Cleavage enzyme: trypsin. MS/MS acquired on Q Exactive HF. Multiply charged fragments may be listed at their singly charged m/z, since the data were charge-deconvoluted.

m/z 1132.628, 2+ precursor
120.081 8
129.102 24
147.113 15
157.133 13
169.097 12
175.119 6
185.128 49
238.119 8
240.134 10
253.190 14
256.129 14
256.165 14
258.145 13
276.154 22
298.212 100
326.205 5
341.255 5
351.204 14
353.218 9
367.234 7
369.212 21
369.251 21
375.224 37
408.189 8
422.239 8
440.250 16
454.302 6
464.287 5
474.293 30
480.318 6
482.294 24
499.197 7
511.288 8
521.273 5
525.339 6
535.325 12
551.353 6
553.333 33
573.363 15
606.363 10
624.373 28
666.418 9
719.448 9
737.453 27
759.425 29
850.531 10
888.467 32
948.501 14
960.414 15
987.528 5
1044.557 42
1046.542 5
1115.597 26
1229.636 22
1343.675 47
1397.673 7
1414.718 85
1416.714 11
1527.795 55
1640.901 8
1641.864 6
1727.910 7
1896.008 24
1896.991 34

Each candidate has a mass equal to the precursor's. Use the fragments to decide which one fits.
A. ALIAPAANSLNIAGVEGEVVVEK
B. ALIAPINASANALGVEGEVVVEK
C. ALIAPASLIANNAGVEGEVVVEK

C, namely ALIAPASLIANNAGVEGEVVVEK.

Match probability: 99%
Peak annotations:
m/z 129.102: y1-H2O
m/z 147.113: y1
m/z 157.133: a2
m/z 169.097: internal AP
m/z 185.128: b2
m/z 238.119: internal PAS-H2O
m/z 240.134: internal APA
m/z 256.129: internal PAS
m/z 258.145: y2-H2O
m/z 276.154: y2
m/z 298.212: b3
m/z 341.255: a4
m/z 353.218: internal IAPA
m/z 369.212: internal PASL
m/z 369.251: b4
m/z 375.224: y3
m/z 474.293: y4
m/z 482.294: internal PASLI
m/z 553.333: internal PASLIA
m/z 573.363: y5
m/z 606.363: b7-H2O
m/z 624.373: b7
m/z 719.448: b8-H2O
m/z 737.453: b8
m/z 759.425: y7
m/z 850.531: b9
m/z 888.467: y8
m/z 948.501: y19++
m/z 987.528: y9
m/z 1044.557: y10
m/z 1115.597: y11
m/z 1229.636: y12
m/z 1343.675: y13
m/z 1397.673: y14-NH3
m/z 1414.718: y14
m/z 1527.795: y15
m/z 1640.901: y16
m/z 1727.910: y17
m/z 1896.008: y19